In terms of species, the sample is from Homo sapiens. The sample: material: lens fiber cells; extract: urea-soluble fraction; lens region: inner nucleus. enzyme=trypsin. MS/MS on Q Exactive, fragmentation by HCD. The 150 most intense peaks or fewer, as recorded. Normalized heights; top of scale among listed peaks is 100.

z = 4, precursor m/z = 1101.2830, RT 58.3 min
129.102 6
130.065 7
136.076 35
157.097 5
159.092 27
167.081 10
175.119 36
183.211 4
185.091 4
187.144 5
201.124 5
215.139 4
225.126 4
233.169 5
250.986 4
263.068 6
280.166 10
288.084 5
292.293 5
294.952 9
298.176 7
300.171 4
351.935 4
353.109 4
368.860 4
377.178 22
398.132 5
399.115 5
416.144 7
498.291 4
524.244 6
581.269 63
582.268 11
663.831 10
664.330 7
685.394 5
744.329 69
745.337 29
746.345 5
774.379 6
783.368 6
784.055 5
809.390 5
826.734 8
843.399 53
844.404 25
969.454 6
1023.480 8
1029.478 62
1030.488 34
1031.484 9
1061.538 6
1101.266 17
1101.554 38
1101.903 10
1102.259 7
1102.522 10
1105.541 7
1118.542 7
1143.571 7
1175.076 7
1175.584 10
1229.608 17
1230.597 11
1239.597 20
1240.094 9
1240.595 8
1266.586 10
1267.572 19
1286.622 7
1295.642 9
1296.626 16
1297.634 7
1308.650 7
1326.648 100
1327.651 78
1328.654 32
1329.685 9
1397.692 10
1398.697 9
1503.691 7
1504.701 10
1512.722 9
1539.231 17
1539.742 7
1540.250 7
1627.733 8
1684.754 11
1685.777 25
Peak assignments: 136.076 -> immonium Y | 157.097 -> int. PS-CO | 159.092 -> immonium W | 167.081 -> int. PS-H2O | 175.119 -> y1 | 185.091 -> int. PS | 187.144 -> int. TI-CO | 201.124 -> int. IS | 215.139 -> int. TI | 263.068 -> b2 | 280.166 -> int. PSL-H2O | 288.084 -> int. GDD | 298.176 -> int. PSL | 300.171 -> int. LW | 377.178 -> y3 | 416.144 -> int. QGDD | 524.244 -> y4 | 581.269 -> y5 | 582.268 -> y5 13C | 663.831 -> y11²⁺ | 664.330 -> y11²⁺ 13C | 744.329 -> y6 | 745.337 -> y6 13C | 746.345 -> y6 13C2 | 783.368 -> b21³⁺ | 843.399 -> y7 | 844.404 -> y7 13C | 969.454 -> b8 | 1029.478 -> y8 | 1030.488 -> y8 13C | 1031.484 -> y8 13C2 | 1229.608 -> y10 | 1286.622 -> b23-H2O²⁺ | 1295.642 -> b23²⁺ | 1308.650 -> y11-H2O | 1326.648 -> y11 | 1327.651 -> y11 13C | 1328.654 -> y11 13C2 | 1397.692 -> y12 | 1398.697 -> y12 13C | 1512.722 -> y13 | 1627.733 -> y14 | 1684.754 -> y15
Peptide: M(ox)DAQEHKISLFEGANFKGNTIEIQGDDAPSLWVYGFSDR
How sure: 0.90
Modifications: oxidation on M1; Elemental formula: C195H289N51O64S; Backbone bonds with an ion: 17 of 38; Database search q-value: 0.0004; Protein match: Beta-crystallin B1 (CRYBB1, P53674); Protein positions: 144-182; Protein's organism: Homo sapiens